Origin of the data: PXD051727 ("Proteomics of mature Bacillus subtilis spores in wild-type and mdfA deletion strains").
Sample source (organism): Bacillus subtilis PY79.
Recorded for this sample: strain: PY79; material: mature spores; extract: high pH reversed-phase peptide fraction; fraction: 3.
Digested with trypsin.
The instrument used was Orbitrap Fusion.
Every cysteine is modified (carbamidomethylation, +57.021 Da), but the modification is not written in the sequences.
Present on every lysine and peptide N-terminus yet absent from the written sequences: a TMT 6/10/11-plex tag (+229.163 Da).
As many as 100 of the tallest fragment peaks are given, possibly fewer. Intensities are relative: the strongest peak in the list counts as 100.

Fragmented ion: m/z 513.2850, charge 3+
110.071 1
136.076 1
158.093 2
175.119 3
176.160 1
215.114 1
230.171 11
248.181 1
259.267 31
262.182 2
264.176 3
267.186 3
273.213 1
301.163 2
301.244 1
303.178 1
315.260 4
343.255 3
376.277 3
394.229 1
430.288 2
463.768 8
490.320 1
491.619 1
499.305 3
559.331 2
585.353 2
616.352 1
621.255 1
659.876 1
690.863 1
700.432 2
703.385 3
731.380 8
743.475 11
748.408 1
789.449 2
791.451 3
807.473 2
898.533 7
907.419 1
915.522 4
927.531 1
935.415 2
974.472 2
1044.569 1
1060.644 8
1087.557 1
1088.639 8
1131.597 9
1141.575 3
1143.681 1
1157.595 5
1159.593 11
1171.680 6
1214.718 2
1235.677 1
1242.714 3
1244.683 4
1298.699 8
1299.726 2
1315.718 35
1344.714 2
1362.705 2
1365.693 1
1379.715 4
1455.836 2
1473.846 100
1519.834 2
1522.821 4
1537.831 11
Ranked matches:
1. ISEGDKM(ox)AGR: 90%
Modified residues: oxidation on M7; Calculated monoisotopic mass: 1536.8336 Da; Error: -0.3 ppm; Backbone bonds with an ion: 8 of 9; Neutral mass: 1536.833 Da
Fragment matches: {"158.093": "y1-NH3", "175.119": "y1", "215.114": "y2-NH3", "230.171": "intact tag", "303.178": "y3", "315.260": "a1", "343.255": "b1", "430.288": "b2", "559.331": "b3", "616.352": "b4", "703.385": "a5", "731.380": "b5", "743.475": "y5-CH4SO", "807.473": "y5", "915.522": "y7-CH4SO", "1044.569": "y8-CH4SO", "1060.644": "a6", "1088.639": "b6", "1131.597": "y9-CH4SO", "1171.680": "b7-CH4SO", "1235.677": "b7", "1242.714": "b8-CH4SO", "1299.726": "b9-CH4SO"}